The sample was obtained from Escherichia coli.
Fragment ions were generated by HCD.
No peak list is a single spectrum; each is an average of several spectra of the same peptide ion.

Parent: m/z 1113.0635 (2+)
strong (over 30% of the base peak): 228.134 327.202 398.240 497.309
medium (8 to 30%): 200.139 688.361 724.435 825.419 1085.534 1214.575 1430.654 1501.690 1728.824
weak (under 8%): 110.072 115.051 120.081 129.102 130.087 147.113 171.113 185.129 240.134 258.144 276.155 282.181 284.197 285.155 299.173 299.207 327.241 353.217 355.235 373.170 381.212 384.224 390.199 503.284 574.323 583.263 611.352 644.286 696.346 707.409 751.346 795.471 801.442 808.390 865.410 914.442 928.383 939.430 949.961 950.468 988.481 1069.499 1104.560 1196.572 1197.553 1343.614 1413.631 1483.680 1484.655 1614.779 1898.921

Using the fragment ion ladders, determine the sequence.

Neutral mass 2224.112 Da (precursor m/z 1113.0635, 2+).

y series, read from the C-terminus, beginning at water plus a proton (19.018):
y1 147.113: +128.095 = K
y2 276.155: +129.042 = E
y3 390.199: +114.044 = N
y4 503.284: +113.085 = L/I
y5 574.323: +71.039 = A
y6 688.361: +114.038 = N
y7 825.419: +137.058 = H
y8 988.481: +163.062 = Y
y9 1085.534: +97.053 = P
y10 1214.575: +129.041 = E
y11 1343.614: +129.039 = E
y12 1430.654: +87.040 = S
y13 1501.690: +71.036 = A
y14 1614.779: +113.089 = L/I
y15 1728.824: +114.045 = N
y17 1898.921: +170.097 = a gap that could be A + V, or G + L/I
End of the y ladder to MH+: 326.20 = a gap (residues unknown)

In the b series, reading runs from the N-terminus and begins at a proton (1.007):
b 115.051: +114.044 = a mass that would fit N, or G + G
b 228.134: +113.083 = L/I
b 327.202: +99.068 = V
b 398.240: +71.038 = A
b 497.309: +99.069 = V
b 611.352: +114.043 = N
b 724.435: +113.083 = L/I
b 795.471: +71.036 = A

From these steps alone: [114.044 Da]LVAVNLASEEPYHNALNEK. L is written for L/I.

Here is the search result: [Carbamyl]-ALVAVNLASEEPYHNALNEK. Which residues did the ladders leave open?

114.044 = [Carbamyl]-A (calculated 114.043)
Peptide mass: 2224.112 Da (calculated).

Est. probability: 99%
Peak annotations: Imm-H 110.072, b1 115.051, y1-H2O 129.102, y1-NH3 130.087, y1 147.113, int. VA 171.113, int. LA 185.129, a2 200.139, b2 228.134, y2-H2O 258.144, y2 276.155, int. LVA 284.197, int. AVN 285.155, int. NLA 299.173, a3 299.207, b3 327.202, y3-NH3 373.170, int. VAVN 384.224, y3 390.199, b4 398.240, b5 497.309, y4 503.284, y5 574.323, int. PYHNA 583.263, b6 611.352, y6 688.361, int. PYHNAL 696.346, b7-NH3 707.409, b7 724.435, y13 2+ 751.346, b8 795.471, y7-NH3 808.390, y7 825.419, y16 2+ 914.442, y17 2+ 949.961, y17 2+ 13C 950.468, y8 988.481, y9 1085.534, precursor-NH3 2+ 1104.560, y10-H2O 1196.572, y10-NH3 1197.553, y10 1214.575, y11 1343.614, y12-NH3 1413.631, y12 1430.654, y13-H2O 1483.680, y13-NH3 1484.655, y13 1501.690, y14 1614.779, y15 1728.824, y17 1898.921